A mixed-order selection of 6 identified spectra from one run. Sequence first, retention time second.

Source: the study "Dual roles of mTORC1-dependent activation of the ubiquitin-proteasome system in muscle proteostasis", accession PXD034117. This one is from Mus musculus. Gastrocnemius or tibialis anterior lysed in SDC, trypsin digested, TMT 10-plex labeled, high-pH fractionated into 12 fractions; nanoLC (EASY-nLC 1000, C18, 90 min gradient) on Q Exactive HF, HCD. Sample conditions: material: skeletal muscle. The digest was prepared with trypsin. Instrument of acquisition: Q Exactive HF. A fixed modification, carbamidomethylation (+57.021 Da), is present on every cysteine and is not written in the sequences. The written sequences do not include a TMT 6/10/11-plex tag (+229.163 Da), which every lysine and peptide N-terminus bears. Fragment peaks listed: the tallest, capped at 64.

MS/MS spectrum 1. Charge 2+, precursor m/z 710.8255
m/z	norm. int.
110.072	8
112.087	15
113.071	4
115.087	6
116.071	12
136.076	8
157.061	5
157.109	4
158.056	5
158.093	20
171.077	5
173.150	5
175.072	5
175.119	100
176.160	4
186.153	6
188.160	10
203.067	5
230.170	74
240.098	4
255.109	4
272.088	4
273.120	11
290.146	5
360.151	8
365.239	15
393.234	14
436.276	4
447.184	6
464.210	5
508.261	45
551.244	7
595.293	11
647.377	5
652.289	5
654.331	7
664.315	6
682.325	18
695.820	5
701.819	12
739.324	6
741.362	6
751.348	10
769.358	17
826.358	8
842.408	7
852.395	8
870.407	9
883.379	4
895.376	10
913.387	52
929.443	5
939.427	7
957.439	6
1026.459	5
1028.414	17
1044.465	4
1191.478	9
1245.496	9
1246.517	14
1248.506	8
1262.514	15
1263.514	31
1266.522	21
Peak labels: immonium R-NH3 (112.087) | immonium Y (136.076) | SS-H2O internal (157.061) | y1-H2O+ (157.109) | y1-NH3+ (158.093) | SS internal (175.072) | y1+ (175.119) | DS internal (203.067) | whole tag (230.170) | y2-NH3+ (273.120) | y2+ (290.146) | y3-NH3+ (360.151) | a1+ (365.239) | b1+ (393.234) | y4-NH3+ (447.184) | y4+ (464.210) | b2+ (508.261) | y5+ (551.244) | b3+ (595.293) | y6+ (652.289) | a4+ (654.331) | b4-H2O+ (664.315) | b4+ (682.325) | precursor-H2O++ (701.819) | y7+ (739.324) | a5+ (741.362) | b5-H2O+ (751.348) | b5+ (769.358) | y8+ (826.358) | a6+ (842.408) | b6-H2O+ (852.395) | b6+ (870.407) | y9-H2O+ (895.376) | y9+ (913.387) | a7+ (929.443) | b7-H2O+ (939.427) | b7+ (957.439) | b8-H2O+ (1026.459) | y10+ (1028.414) | b8+ (1044.465) | b10+ (1246.517)
Sequence: YDSSSTSSSDR
P(correct): 0.99
Retention time: 19.5 min

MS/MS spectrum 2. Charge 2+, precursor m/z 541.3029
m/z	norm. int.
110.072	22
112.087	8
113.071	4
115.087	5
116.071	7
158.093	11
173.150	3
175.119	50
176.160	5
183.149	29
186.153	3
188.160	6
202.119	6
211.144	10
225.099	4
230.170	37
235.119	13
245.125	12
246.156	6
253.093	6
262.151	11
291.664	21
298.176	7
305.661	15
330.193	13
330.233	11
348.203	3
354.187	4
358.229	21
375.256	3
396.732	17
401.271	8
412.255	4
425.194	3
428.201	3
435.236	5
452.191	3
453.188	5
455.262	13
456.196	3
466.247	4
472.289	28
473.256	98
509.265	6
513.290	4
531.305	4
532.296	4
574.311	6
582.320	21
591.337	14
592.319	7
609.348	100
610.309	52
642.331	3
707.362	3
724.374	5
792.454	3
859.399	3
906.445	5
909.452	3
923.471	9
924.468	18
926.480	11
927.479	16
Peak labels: immonium H (110.072) | immonium R-NH3 (112.087) | y1-NH3+ (158.093) | y1+ (175.119) | PI-CO internal (183.149) | PI internal (211.144) | DH-CO internal (225.099) | whole tag (230.170) | HP internal (235.119) | y2-NH3+ (245.125) | DH internal (253.093) | y2+ (262.151) | PIS internal (298.176) | a1+ (330.233) | HPI internal (348.203) | b4++ (354.187) | b1+ (358.229) | HPIS internal (435.236) | y4-NH3+ (455.262) | y4+ (472.289) | b2+ (473.256) | precursor-H2O++ (532.296) | a3+ (582.320) | y5-H2O+ (591.337) | y5-NH3+ (592.319) | y5+ (609.348) | b3+ (610.309) | b4+ (707.362) | y6+ (724.374)
Sequence: QDHPISR
P(correct): 0.99
Retention time: 14.4 min

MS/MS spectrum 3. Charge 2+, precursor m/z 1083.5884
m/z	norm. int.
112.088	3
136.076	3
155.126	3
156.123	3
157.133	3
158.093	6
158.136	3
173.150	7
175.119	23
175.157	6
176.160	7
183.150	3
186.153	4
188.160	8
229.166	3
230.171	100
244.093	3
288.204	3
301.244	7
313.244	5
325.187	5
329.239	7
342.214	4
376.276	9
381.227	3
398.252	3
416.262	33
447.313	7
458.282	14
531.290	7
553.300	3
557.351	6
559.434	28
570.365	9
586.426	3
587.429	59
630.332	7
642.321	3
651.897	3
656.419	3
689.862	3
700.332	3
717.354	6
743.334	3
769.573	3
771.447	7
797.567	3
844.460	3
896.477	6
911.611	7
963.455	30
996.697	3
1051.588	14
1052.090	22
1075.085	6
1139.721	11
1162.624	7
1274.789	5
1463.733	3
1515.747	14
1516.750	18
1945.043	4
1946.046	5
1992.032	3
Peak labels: immonium R-NH3 (112.088) | immonium Y (136.076) | y1-NH3+ (158.093) | y1+ (175.119) | whole tag (230.171) | y2+ (288.204) | PLN internal (325.187) | y3-H2O+ (398.252) | y3+ (416.262) | y4+ (531.290) | PLNID internal (553.300) | a1+ (559.434) | b1+ (587.429) | y5-H2O+ (642.321) | b7++ (651.897) | y6-NH3+ (700.332) | y6+ (717.354) | a3+ (769.573) | b3+ (797.567) | b4+ (911.611) | y8-CH4SO+ (963.455) | precursor-CH4SO++ (1051.588) | precursor-CH4SO++ isotope (1052.090) | b6+ (1139.721) | y13-CH4SO+ (1515.747) | y13-CH4SO+ isotope (1516.750)
Sequence: KPLNIDYM[+15.9949]GEDQLR
P(correct): 0.99
Retention time: 47.1 min

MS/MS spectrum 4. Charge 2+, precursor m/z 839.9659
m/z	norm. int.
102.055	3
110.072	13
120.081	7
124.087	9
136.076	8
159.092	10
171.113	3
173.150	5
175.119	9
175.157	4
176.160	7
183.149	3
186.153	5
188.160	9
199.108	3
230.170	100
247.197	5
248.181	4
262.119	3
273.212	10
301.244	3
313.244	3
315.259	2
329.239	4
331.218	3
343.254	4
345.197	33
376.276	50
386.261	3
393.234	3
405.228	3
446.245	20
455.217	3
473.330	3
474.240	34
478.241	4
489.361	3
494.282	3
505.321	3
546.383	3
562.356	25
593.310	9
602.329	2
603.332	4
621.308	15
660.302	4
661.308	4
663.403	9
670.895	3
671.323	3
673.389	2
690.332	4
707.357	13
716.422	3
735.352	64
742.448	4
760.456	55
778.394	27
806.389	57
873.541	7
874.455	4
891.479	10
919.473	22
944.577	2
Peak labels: immonium E (102.055) | immonium F (120.081) | immonium W (159.092) | PT-CO internal (171.113) | PT internal (199.108) | whole tag (230.170) | FN internal (262.119) | b1+ (345.197) | y1+ (376.276) | a2+ (446.245) | b2+ (474.240) | y2+ (562.356) | a3+ (593.310) | b3+ (621.308) | y3+ (663.403) | a4+ (707.357) | b4+ (735.352) | y4-H2O+ (742.448) | y4+ (760.456) | a5+ (778.394) | b5+ (806.389) | y5+ (873.541) | a6+ (891.479) | b6+ (919.473) | y6+ (944.577)
Sequence: DEFNALPTWK
P(correct): 0.99
Retention time: 70.4 min

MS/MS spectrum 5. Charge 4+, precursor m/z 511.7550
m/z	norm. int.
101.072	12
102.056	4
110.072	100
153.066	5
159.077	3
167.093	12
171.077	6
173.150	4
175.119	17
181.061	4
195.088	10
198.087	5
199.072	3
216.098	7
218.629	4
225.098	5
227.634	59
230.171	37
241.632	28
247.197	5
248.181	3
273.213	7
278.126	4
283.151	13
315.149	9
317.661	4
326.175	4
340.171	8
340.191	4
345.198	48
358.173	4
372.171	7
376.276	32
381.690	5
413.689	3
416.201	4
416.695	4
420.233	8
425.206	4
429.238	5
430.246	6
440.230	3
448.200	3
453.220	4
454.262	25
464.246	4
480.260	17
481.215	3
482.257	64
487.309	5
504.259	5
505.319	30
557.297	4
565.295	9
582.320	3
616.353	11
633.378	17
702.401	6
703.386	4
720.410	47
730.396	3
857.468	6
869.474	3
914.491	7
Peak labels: immonium Q (101.072) | immonium E (102.056) | immonium H (110.072) | SA internal (159.077) | GH-CO internal (167.093) | GH internal (195.088) | NT-H2O internal (198.087) | NT internal (216.098) | HS internal (225.098) | whole tag (230.171) | b2++ (241.632) | b3++ (315.149) | b1+ (345.198) | b4++ (372.171) | y1+ (376.276) | b5-H2O++ (413.689) | y5-H2O++ (420.233) | y5++ (429.238) | a2+ (454.262) | b2-H2O+ (464.246) | b2+ (482.257) | y2-H2O+ (487.309) | y2+ (505.319) | y8++ (557.297) | b3-CH4SO+ (565.295) | y3-NH3+ (616.353) | y3+ (633.378) | y4-H2O+ (702.401) | y4-NH3+ (703.386) | y4+ (720.410) | y5+ (857.468) | y6+ (914.491)
Sequence: DHM[+15.9949]NTSAQGHSQEK
P(correct): 0.99
Retention time: 13.3 min

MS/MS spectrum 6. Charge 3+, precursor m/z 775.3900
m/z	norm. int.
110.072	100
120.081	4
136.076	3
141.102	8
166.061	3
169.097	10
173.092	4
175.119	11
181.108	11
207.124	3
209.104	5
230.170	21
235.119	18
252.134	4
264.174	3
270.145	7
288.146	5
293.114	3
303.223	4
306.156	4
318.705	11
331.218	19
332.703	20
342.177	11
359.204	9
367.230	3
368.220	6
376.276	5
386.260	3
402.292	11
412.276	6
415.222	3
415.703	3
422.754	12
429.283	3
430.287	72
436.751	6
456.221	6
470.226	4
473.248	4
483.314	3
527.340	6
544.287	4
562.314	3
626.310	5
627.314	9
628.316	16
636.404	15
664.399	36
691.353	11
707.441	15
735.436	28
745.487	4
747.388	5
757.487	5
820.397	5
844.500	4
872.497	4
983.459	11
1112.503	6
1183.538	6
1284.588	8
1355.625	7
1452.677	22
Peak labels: immonium H (110.072) | immonium F (120.081) | immonium Y (136.076) | PA-CO internal (141.102) | PA internal (169.097) | AT internal (173.092) | y1+ (175.119) | HA-CO internal (181.108) | PH-CO internal (207.124) | HA internal (209.104) | whole tag (230.170) | PH internal (235.119) | PAT-H2O internal (252.134) | PAT internal (270.145) | EY internal (293.114) | a1+ (303.223) | PHA internal (306.156) | b1+ (331.218) | b4++ (332.703) | y3-NH3+ (342.177) | y3+ (359.204) | b5++ (368.220) | a2+ (402.292) | b2-H2O+ (412.276) | b2+ (430.287) | b6++ (436.751) | y4-NH3+ (456.221) | PATAE internal (470.226) | y4+ (473.248) | b3+ (527.340) | y5+ (544.287) | b9-H2O++ (562.314) | a4+ (636.404) | b4+ (664.399) | y6+ (691.353) | a5+ (707.441) | b5+ (735.436) | y7+ (820.397) | a6+ (844.500) | b6+ (872.497) | y8+ (983.459) | y9+ (1112.503) | y10+ (1183.538) | y11+ (1284.588) | y12+ (1355.625) | y13+ (1452.677)
Sequence: TVPHAHPATAEYEFANPSR
P(correct): 0.90
Retention time: 31.9 min